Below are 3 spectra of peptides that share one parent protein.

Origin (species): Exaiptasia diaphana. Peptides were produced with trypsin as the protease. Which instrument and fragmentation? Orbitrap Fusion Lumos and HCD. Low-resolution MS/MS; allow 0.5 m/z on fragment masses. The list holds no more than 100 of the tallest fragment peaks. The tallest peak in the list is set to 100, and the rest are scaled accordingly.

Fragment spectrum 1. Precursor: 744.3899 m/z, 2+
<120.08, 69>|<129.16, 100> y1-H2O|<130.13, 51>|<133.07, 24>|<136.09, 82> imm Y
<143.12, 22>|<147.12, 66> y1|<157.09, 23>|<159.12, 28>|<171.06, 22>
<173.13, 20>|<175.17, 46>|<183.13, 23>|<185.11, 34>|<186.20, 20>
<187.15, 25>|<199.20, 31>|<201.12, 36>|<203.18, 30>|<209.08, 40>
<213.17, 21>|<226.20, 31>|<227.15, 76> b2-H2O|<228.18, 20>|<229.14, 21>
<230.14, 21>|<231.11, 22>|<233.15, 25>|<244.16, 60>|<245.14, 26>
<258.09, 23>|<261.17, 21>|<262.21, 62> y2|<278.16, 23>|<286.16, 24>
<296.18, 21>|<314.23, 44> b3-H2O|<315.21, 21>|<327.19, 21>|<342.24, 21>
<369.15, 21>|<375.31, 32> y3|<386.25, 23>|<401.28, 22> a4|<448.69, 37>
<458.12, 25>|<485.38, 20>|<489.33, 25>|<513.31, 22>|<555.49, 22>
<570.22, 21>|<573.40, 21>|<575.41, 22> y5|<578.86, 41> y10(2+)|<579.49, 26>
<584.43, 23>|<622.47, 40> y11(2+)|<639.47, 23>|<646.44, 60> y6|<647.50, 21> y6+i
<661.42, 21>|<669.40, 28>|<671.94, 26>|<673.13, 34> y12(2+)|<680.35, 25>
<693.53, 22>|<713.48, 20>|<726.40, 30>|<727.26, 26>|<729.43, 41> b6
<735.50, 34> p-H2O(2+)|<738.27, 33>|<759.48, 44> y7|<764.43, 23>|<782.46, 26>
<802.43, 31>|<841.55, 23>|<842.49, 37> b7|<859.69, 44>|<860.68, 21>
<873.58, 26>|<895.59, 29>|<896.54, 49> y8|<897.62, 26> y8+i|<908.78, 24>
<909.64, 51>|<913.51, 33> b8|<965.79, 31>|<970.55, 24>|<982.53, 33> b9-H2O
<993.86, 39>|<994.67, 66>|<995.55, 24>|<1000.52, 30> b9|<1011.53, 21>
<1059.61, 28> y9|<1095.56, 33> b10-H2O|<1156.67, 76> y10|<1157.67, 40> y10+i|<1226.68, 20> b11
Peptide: (+42.01)-TTSPYHIASLLDK
Conf.: almost certain
Other possibilities: -

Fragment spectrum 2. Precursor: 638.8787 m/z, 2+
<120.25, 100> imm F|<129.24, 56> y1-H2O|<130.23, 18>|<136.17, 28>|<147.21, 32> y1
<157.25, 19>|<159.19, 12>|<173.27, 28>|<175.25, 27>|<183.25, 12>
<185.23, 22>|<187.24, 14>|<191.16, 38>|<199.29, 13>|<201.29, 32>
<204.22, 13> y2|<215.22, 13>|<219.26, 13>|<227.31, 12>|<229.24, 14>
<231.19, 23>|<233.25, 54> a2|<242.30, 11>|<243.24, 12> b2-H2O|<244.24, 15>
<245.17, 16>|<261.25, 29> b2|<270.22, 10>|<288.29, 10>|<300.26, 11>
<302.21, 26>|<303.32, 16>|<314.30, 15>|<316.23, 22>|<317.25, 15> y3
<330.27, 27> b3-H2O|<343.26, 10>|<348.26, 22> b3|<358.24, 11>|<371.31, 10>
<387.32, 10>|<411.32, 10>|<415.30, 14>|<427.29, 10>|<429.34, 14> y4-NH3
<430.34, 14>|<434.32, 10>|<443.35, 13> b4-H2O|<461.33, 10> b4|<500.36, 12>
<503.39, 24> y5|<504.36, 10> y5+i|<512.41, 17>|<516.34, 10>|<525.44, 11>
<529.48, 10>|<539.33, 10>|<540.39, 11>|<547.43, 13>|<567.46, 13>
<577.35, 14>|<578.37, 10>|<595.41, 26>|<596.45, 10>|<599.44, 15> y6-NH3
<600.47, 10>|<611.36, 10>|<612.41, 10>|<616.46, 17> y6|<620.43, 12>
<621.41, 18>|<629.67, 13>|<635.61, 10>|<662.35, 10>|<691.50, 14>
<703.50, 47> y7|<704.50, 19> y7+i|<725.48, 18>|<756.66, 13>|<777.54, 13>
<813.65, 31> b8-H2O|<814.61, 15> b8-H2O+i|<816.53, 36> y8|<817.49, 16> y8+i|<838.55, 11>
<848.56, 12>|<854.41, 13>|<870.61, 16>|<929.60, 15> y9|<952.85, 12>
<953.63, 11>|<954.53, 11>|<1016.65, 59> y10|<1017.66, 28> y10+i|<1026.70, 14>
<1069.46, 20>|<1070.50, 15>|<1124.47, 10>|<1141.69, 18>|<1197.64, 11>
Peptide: LFSLLSLGEIGK
Conf.: almost certain
Other possibilities: -

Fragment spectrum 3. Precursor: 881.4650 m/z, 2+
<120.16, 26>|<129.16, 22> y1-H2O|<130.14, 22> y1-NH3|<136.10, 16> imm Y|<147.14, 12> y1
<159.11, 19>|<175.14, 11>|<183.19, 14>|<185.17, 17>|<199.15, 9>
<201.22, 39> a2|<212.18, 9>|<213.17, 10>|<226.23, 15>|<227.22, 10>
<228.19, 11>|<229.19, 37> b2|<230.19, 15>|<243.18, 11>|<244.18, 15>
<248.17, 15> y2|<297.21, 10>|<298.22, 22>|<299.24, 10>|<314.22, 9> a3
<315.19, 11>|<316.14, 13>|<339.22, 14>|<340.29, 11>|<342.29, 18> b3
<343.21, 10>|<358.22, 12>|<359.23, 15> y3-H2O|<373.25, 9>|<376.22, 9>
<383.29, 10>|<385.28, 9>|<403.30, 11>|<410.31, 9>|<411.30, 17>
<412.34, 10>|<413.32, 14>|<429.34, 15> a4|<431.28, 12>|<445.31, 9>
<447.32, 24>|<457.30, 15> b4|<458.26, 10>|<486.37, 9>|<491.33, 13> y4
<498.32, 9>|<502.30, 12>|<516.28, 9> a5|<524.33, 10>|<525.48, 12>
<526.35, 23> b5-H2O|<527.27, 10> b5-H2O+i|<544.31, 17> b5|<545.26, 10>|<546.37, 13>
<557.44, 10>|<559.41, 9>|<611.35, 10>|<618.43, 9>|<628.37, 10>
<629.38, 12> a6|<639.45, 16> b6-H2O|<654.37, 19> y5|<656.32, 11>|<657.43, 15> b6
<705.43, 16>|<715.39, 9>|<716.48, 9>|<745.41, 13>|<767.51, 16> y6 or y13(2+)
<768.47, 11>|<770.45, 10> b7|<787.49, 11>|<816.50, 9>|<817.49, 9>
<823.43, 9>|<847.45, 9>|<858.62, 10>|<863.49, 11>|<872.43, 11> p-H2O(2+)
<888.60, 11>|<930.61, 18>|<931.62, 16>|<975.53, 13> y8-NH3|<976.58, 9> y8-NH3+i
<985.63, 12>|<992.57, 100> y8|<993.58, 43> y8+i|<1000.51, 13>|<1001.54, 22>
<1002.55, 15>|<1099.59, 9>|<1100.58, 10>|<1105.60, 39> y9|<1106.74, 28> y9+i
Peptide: DLLDSILPQLYNETK
Conf.: almost certain
Other possibilities: -

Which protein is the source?
TATA-binding protein interacting (TIP20) domain-containing protein (A0A913YG35).

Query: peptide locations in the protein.
TTSPYHIASLLDK (2-14), LFSLLSLGEIGK (721-732), DLLDSILPQLYNETK (933-947).

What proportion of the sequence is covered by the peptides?
Of the 1118 residues in the protein, the peptides cover 40, or 4%.